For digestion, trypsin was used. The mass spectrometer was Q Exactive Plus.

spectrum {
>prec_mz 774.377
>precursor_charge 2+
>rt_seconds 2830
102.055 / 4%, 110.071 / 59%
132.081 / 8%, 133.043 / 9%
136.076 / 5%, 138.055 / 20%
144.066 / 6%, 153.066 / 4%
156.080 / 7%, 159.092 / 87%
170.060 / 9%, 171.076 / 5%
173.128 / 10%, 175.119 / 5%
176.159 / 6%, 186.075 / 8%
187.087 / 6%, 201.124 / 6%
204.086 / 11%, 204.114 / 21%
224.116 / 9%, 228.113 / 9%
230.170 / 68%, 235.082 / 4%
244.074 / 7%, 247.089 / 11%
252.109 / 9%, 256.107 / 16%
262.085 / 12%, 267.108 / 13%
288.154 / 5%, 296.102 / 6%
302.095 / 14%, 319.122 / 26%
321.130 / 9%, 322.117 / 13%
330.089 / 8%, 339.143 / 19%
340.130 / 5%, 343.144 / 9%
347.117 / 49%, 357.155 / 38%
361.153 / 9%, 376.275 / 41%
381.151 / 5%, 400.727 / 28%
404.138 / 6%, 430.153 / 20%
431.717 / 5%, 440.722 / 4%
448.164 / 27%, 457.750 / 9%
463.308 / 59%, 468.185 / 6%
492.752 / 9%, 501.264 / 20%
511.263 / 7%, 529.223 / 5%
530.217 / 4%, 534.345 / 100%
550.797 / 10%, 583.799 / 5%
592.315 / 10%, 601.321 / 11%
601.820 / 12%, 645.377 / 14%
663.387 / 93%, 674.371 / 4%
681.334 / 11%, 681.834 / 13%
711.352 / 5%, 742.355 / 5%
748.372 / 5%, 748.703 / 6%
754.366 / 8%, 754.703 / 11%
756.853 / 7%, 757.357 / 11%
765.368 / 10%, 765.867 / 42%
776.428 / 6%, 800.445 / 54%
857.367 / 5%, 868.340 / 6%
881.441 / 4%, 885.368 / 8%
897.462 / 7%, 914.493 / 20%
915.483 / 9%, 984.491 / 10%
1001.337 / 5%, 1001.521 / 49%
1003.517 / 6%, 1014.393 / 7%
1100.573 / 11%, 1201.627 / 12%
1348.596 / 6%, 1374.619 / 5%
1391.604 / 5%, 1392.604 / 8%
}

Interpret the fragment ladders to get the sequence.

With m/z 774.377 and charge 2+, the precursor has a neutral mass of 1546.739 Da.

y ions, from the C-terminus, starting at water plus a proton (19.018):
y1 376.275: +357.257 = K(+229.16)
y2 463.308: +87.033 = S
y3 534.345: +71.037 = A
y4 663.387: +129.042 = E
y5 800.445: +137.058 = H
y6 914.493: +114.048 = N
y7 1001.521: +87.028 = S
y9 1201.627: +200.106 = possibly L/I + S, or T + V
MH+ exceeds the last y ion by 346.12, corresponding to possibly C(+57.02) + W

b-ion ladder, read starting at the N-terminus, from a single proton (1.007):
b2 347.117: +346.110 = possibly C(+57.02) + W
b3 448.164: +101.047 = T
b? 885.368: +437.204 = an unassigned stretch

The complement of y 1001.521 lies 99.07 from b 448.164: V

Sequence with mass gaps: <gap 346.110>TVSNHEASK(+229.16).

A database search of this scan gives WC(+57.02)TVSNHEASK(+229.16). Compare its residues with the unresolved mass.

346.110 = WC(+57.02) (calculated 346.110)
Total: 1546.740 Da calculated, 1546.739 Da from the precursor.

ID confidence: firm
What each peak is:
  376.275 y1 +K(+229.16)
  463.308 y2 +S
  534.345 y3 +A
  663.387 y4 +E
  800.445 y5 +H
  400.727 y5 2+
  914.493 y6 +N
  457.750 y6 2+
  1001.521 y7 +S
  501.264 y7 2+
  550.797 y8 2+ +V
  1201.627 y9 +T
  601.321 y9 2+
  681.334 y10 2+ +C(+57.02)
  347.117 b2 +WC(+57.02)
  448.164 b3 +T
  885.368 b7
  645.377 y4-H2O
  897.462 y6-NH3
  984.491 y7-NH3
  492.752 y7-NH3 2+
  592.315 y9-H2O 2+
  430.153 b3-H2O
  529.223 b4-H2O
  868.340 b7-NH3
  319.122 a2
  857.367 a7
  765.368 prec-H2O 2+
  765.867 prec-NH3 2+
  173.128 internal TV-CO
  201.124 internal TV
  224.116 internal NH-CO
  244.074 internal C(+57.02)T-H2O
  252.109 internal NH
  262.085 internal C(+57.02)T
  267.108 internal HE
  288.154 internal TVS
  321.130 internal SNH-H2O
  339.143 internal SNH
  343.144 internal C(+57.02)TV-H2O
  361.153 internal C(+57.02)TV
  381.151 internal NHE
  468.185 internal SNHE
  102.055 immonium E
  110.071 immonium H
  133.043 immonium C(cam)
  159.092 immonium W
  230.170 intact tag
  601.820 y9 2+ 13C
  681.834 y10 2+ 13C